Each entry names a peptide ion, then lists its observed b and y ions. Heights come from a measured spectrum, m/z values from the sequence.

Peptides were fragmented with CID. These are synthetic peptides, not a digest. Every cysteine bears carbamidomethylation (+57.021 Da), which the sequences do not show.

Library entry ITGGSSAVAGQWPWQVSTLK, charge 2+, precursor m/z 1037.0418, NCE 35
361.245, 2 <y3>
448.277, 16 <y4>
547.345, 9 <y5>
574.283, 3 <b7>
673.352, 12 <b8>
675.404, 4 <y6>
744.389, 11 <b9>
801.410, 4 <b10>
861.483, 3 <y7>
901.465, 4 <y17++>
929.469, 31 <b11>
958.536, 100 <y8>
980.500, 5 <y19++>
1115.548, 35 <b12>
1144.615, 71 <y9>
1212.601, 1 <b13>
1272.674, 13 <y10>
1329.695, 76 <y11>
1398.680, 5 <b14>
1400.732, 69 <y12>
1499.801, 22 <y13>
1526.739, 7 <b15>
1570.838, 5 <y14>
1625.807, 14 <b16>
1657.870, 4 <y15>
1712.839, 3 <b17>
1926.971, 2 <b19>

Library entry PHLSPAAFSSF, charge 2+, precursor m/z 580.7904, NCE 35
166.086, 10 <y1>
235.119, 24 <b2>
253.118, 39 <y2>
266.648, 100 <b5++>
302.166, 2 <b6++>
337.685, 3 <b7++>
340.150, 31 <y3>
348.203, 7 <b3>
411.219, 26 <b8++>
435.235, 32 <b4>
454.735, 15 <b9++>
487.219, 50 <y4>
498.251, 44 <b10++>
532.288, 3 <b5>
558.256, 21 <y5>
603.325, 19 <b6>
629.293, 2 <y6>
674.362, 98 <b7>
726.346, 48 <y7>
813.378, 11 <y8>
821.430, 99 <b8>
908.462, 52 <b9>
926.462, 2 <y9>
995.495, 20 <b10>

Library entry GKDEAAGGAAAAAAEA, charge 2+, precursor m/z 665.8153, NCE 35
301.151, 3 <b3>
343.659, 8 <b8++>
361.172, 5 <y4>
414.696, 2 <b10++>
430.193, 7 <b4>
432.209, 8 <y5>
450.215, 4 <b11++>
485.733, 15 <b12++>
501.230, 10 <b5>
503.246, 9 <y6>
521.252, 15 <b13++>
556.770, 21 <b14++>
572.267, 59 <b6>
574.283, 13 <y7>
621.291, 100 <b15++>
629.289, 17 <b7>
637.305, 9 <y15++>
645.320, 13 <y8>
686.310, 14 <b8>
702.342, 2 <y9>
757.348, 16 <b9>
759.363, 2 <y10>
828.385, 20 <b10>
830.400, 4 <y11>
899.422, 18 <b11>
901.437, 4 <y12>
970.459, 11 <b12>
1030.480, 9 <y13>
1041.496, 3 <b13>
1112.533, 2 <b14>
1145.507, 3 <y14>

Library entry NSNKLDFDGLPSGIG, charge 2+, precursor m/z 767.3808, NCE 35
430.230, 64 <y5>
444.220, 2 <b4>
543.314, 3 <y6>
557.304, 5 <b5>
600.335, 6 <y7>
601.296, 4 <b11++>
644.812, 3 <b12++>
666.843, 3 <y13++>
672.331, 10 <b6>
673.323, 18 <b13++>
710.359, 3 <y14++>
715.362, 19 <y8>
729.865, 74 <b14++>
819.400, 12 <b7>
862.430, 7 <y9>
934.427, 9 <b8>
977.457, 5 <y10>
991.448, 4 <b9>
1090.542, 4 <y11>
1104.532, 100 <b10>
1288.617, 3 <b12>
1345.638, 2 <b13>

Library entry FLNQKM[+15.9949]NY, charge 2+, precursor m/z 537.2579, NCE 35
182.081, 8 <y1>
261.160, 24 <b2>
296.124, 6 <y2>
350.160, 1 <y5++>
375.203, 7 <b3>
389.699, 4 <b6++>
407.182, 19 <y6++>
446.721, 100 <b7++>
463.724, 8 <y7++>
503.261, 12 <b4>
571.254, 12 <y4>
631.356, 3 <b5>
699.313, 12 <y5>
778.392, 12 <b6>
813.356, 63 <y6>
892.435, 12 <b7>
926.440, 2 <y7>